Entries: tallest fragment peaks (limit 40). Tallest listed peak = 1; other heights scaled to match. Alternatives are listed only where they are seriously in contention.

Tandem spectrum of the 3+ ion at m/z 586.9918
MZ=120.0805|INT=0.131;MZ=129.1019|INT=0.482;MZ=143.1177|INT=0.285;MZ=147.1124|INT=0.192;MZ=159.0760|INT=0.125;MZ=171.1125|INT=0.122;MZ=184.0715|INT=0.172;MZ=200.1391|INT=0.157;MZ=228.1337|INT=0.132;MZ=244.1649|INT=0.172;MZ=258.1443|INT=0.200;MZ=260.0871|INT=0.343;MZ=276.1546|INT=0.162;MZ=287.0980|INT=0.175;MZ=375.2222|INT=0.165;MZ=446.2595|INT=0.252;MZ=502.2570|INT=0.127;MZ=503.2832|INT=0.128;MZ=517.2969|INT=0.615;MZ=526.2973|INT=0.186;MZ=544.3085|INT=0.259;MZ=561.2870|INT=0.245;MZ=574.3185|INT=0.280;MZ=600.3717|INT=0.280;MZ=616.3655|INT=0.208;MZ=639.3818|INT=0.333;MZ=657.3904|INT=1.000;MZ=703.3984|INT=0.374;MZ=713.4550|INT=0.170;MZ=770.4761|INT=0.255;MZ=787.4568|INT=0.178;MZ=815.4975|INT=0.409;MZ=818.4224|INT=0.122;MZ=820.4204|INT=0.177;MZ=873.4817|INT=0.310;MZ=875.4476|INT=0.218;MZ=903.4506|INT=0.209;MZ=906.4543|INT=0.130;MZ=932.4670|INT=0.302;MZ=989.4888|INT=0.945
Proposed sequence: (cam)-KGVTTIIGGGDSVAAVEK
Match probability: 70%
Observed mass: 1757.954 Da
Assigned peaks:
657.39 → b6
989.49 → y11
517.30 → y5
129.10 → y1-H2O
703.40 → y7
260.09 → int. GDS
639.38 → b6-H2O
932.47 → y10
143.12 → int. IG-CO
544.31 → b5
770.48 → b7
446.26 → y4
875.45 → y9
616.37 → y6
258.14 → y2-H2O
147.11 → y1
526.30 → b5-H2O
287.10 → int. GGGD
375.22 → y3
276.15 → y2
228.13 → int. IGG
818.42 → y8
171.11 → int. IG

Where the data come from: Material from Triticum aestivum was analysed. Recorded for this sample: material: leaf. The sample was digested using trypsin. Tandem mass spectra were obtained on Orbitrap Fusion.